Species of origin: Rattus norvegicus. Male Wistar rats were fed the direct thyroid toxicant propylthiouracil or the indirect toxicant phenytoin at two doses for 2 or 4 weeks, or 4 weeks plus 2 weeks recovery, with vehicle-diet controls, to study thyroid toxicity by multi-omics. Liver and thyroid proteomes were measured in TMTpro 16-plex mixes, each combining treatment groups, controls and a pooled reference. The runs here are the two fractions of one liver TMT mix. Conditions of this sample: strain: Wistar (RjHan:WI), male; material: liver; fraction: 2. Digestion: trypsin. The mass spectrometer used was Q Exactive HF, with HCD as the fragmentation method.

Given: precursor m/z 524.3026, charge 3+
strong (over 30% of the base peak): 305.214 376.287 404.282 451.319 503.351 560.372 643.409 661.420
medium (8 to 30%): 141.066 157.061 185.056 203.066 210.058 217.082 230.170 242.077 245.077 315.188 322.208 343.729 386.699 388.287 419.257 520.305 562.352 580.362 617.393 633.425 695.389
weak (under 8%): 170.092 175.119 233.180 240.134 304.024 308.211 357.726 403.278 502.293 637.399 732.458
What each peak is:
y1 +K[+304.2071]	451.32
y2 +E	580.36
y3 +D	695.39
b1 +[+304.2071]-V	404.28
b2 +V	503.35
b3 +G	560.37
b4 +T	661.42
b5 +A	732.46
y2-H2O	562.35
b4-H2O	643.41
a1	376.29
a4	633.43
int. SD-H2O	185.06
int. SD	203.07
int. DE-CO	217.08
int. DE	245.08
cleaved tag	305.21
Peptide matches:
  [+304.2071]-VVGTAGSDEK[+304.2071] (99%)
Mass error: +0.0 ppm; Share of listed intensity explained: 68%; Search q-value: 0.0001